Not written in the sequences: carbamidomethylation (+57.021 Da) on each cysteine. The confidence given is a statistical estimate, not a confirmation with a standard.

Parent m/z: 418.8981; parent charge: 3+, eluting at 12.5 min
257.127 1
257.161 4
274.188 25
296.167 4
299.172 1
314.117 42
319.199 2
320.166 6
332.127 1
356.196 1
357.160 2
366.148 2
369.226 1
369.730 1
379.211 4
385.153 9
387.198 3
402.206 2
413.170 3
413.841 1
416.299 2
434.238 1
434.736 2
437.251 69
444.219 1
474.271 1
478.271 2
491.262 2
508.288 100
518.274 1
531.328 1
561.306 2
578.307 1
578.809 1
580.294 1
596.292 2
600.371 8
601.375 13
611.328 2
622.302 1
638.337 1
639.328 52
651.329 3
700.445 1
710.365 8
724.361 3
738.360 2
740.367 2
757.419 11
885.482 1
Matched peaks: {"y3": 416.299, "y4": 531.328, "y6": 757.419, "y6^2": 379.211, "y7": 885.482, "b3": 257.127, "b7": 724.361, "y4-H2O^2": 257.161, "y7-H2O^2": 434.238, "y7-NH3^2": 434.736}
Likeliest peptide: AANLQPEDLRK [probable]
Formula: C53H91N17O18
Calculated monoisotopic mass: 1253.6728 Da
Precursor mass error: -0.3 ppm
Share of listed intensity explained: 7%
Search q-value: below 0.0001
Observed mass: 1253.672 Da
Residues the ladder does not order: A1-N3, P6-E7, L9-K11

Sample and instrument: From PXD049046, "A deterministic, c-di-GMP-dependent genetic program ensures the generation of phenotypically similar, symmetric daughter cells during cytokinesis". Sample: Myxococcus xanthus. Conditions of this sample: material: cells; treatment: biotin 100 µM and cephalexin 35 µg/ml; time: 4 h; medium: 1% CTT liquid medium; extract: streptavidin enrichment of biotinylated proteins, on-bead tryptic digest. Proteolysis: trypsin. Instrument and fragmentation method: Orbitrap Exploris 480, HCD.